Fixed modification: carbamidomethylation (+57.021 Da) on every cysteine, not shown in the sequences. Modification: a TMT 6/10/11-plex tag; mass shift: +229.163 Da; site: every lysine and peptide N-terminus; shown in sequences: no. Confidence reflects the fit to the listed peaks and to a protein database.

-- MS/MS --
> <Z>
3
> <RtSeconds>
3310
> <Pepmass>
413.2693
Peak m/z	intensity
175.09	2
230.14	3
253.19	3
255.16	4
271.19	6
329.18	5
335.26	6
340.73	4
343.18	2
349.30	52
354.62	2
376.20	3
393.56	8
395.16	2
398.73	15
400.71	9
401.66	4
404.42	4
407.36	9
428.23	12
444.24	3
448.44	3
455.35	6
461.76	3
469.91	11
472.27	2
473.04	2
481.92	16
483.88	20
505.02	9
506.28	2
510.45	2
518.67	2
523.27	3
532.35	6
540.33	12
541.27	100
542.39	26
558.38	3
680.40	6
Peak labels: {"y1": 175.09, "b1": 329.18, "y3": 343.18, "y6^2 or b4^2": 349.30, "precursor-H2O^3": 407.36, "b2": 428.23, "y4": 444.24, "b6^2": 448.44, "y8^2": 455.35, "b7^2": 483.88, "b8^2": 532.35, "y5": 541.27, "y5 isotope": 542.39}
Candidate sequences:
#1 VVLRPTAPR, firm
Modified residues: only the fixed ones
Molecular formula: C53[13C]4H101N16[15N]O13
Error: -0.7 ppm
Intensity explained: 63%
Bonds covered: 7 of 8
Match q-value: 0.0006
Protein: Complement C4-B (C4b, P01029)
Location: 1236-1244
Measured neutral mass: 1236.786 Da
Stretches of unproven order: L3-R4

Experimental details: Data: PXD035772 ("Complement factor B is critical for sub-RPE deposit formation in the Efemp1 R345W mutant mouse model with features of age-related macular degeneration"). Derived from Mus musculus. Proteins were subjected to digestion with trypsin. The fragmentation method was CID, and the measurements were made on Orbitrap Fusion Lumos. Fragment m/z values are accurate only to about 0.5.